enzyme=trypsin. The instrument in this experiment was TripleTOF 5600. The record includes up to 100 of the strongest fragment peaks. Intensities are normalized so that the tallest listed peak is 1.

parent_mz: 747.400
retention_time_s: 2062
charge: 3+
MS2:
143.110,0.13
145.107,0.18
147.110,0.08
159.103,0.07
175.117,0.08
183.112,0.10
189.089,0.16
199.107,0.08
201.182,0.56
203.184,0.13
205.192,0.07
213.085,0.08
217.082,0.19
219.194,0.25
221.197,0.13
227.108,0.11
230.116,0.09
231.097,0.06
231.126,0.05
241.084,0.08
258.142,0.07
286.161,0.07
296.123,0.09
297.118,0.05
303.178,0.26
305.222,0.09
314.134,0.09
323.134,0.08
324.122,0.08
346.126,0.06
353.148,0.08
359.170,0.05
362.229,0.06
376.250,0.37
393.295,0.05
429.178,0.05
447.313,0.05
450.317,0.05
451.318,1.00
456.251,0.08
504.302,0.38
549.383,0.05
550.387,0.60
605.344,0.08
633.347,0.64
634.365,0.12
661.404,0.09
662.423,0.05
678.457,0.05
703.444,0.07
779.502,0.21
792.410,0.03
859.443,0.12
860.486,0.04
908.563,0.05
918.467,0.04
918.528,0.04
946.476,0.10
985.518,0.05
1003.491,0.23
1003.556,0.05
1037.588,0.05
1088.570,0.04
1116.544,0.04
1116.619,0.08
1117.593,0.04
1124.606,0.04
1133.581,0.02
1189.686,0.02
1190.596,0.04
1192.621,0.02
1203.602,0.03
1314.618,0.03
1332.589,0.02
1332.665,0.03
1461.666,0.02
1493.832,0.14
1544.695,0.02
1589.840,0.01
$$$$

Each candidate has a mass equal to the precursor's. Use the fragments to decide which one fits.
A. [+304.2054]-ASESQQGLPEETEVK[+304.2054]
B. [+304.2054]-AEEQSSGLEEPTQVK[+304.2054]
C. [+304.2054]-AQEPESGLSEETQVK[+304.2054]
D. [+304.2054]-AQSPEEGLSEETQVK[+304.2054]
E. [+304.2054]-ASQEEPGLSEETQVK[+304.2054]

C; [+304.2054]-AQEPESGLSEETQVK[+304.2054].

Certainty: very high, 99%
Labelled peaks:
- int(ES-CO), 189.09
- int(ET-H2O), 213.09
- int(ES), 217.08
- int(ET), 231.10
- int(SGL), 258.14
- int(PES-H2O), 296.12
- int(PES), 314.13
- int(SEE), 346.13
- b1, 376.25
- y1, 451.32
- b2, 504.30
- y2, 550.39
- a3, 605.34
- b3, 633.35
- y3, 678.46
- y4, 779.50
- b5, 859.44
- b6, 946.48
- b7, 1003.49
- y6, 1037.59
- y7, 1124.61
- b9, 1203.60
- b10, 1332.67
- y12-H2O, 1589.84